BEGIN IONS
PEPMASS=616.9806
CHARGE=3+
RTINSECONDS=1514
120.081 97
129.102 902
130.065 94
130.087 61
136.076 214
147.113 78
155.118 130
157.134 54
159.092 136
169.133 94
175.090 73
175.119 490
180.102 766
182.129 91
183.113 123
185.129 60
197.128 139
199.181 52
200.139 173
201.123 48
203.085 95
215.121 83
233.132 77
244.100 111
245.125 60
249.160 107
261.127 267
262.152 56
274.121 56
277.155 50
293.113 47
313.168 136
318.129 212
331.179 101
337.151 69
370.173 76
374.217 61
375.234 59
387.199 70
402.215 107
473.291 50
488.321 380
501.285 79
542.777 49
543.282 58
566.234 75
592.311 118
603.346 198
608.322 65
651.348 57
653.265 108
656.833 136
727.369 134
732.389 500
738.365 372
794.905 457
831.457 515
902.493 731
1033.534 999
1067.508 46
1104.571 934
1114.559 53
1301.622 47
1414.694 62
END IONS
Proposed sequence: LM(ox)IYEVSNRPSGVPDR
Posterior probability: 99%
PTMs: oxidation on M2 | Monoisotopic mass: 1847.9200 Da | Explained intensity: 23% | Bonds covered: 9 of 15 | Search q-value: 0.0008 | From protein: Immunoglobulin lambda variable 2-18 (IGLV2-18, A0A075B6J9) | Position in protein: 67-82 | Species: Homo sapiens | Order taken from the database: L1-M2, S7-R9, P10-S11, G12-V13, P14-D15
Peak assignments: 175.12 (y1); 794.91 (y14^2); 738.37 (y13^2); 261.13 (b2); 136.08 (immonium Y); 197.13 (b2-CH4SO); 656.83 (y12^2); 727.37 (y7); 592.31 (y11^2); 233.13 (a2); 370.17 (y3-NH3); 387.20 (y3); 543.28 (y5); 542.78 (y10^2); 1067.51 (y10-NH3)

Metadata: Species sampled: Homo sapiens. Conditions of this sample: material: serum; clinical group: HLA-conferred type 1 diabetes risk. Protease for the digest: trypsin. Fragmentation was carried out by HCD, with Q Exactive HF as the instrument.